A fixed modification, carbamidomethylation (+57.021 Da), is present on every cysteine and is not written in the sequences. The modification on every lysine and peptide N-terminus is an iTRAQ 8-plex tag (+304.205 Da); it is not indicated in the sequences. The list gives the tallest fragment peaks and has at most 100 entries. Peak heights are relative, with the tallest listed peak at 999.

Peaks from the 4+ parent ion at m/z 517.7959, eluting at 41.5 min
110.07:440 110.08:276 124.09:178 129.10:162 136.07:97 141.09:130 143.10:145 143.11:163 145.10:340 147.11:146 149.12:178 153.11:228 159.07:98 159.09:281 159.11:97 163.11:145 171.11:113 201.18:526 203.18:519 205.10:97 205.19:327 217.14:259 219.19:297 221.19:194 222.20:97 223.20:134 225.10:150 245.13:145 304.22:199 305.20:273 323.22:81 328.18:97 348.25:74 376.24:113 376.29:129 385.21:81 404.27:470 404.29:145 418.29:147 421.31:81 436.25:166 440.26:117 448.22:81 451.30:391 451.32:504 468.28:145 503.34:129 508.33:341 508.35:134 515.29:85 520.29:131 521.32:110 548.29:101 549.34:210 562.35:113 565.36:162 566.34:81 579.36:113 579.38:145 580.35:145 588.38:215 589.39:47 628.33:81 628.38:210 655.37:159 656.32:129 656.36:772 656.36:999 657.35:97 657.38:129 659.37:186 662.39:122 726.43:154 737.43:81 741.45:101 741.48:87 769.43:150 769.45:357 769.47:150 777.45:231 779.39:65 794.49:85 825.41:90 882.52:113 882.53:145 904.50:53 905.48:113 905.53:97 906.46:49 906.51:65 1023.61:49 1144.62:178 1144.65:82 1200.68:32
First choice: VDHIIFDTPFAGK (99%)
Elemental formula: C83[13C]14H150N22[15N]2O25
Calculated mass: 2067.1614 Da
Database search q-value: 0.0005
Species: Felis catus
Measured neutral mass: 2067.154 Da
Stretches of unproven order: D2-H3, T8-P9
Marked peaks:
110.07 → Imm-H
376.29 → a1
404.27 → b1
451.32 → y1
508.33 → y2
515.29 → b6 2+
520.29 → y7 2+
562.35 → y3-NH3
579.38 → y3
628.38 → a3
656.36 → b3
726.43 → y4
741.45 → a4
769.45 → b4
882.53 → b5
1144.62 → b7

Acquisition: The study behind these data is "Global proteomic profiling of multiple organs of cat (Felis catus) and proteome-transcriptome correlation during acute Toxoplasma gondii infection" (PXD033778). Sample source (organism): Felis catus. Recorded for this sample: time: 7 days post-infection. Protein digestion was performed with trypsin. The instrument in this experiment was TripleTOF 5600.